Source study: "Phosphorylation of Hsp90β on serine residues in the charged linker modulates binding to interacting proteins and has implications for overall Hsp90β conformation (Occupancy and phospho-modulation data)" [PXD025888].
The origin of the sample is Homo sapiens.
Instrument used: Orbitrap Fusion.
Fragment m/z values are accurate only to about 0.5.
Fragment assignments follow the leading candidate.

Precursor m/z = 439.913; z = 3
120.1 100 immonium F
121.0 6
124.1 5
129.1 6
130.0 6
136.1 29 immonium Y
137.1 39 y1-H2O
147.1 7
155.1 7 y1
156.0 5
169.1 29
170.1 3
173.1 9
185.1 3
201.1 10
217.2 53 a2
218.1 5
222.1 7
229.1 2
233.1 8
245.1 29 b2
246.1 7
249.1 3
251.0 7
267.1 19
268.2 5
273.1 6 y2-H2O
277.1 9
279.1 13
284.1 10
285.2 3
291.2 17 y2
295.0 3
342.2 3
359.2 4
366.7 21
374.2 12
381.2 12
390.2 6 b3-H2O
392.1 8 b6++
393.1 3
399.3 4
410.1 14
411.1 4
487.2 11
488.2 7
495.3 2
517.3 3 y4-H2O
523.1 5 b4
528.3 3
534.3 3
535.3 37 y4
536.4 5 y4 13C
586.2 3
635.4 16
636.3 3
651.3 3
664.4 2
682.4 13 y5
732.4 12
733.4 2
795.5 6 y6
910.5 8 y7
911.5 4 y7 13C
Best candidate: IMYDIFPFK(+8)K(+8)
Confidence in the match: almost certain
Other candidates: none close
PTMs: a heavy SILAC label on K9 and a heavy SILAC label on K10
Bonds covered: 7 of 9
Protein's organism: Homo sapiens
Order not fixed by the main ion series: I1-M2, P7-F8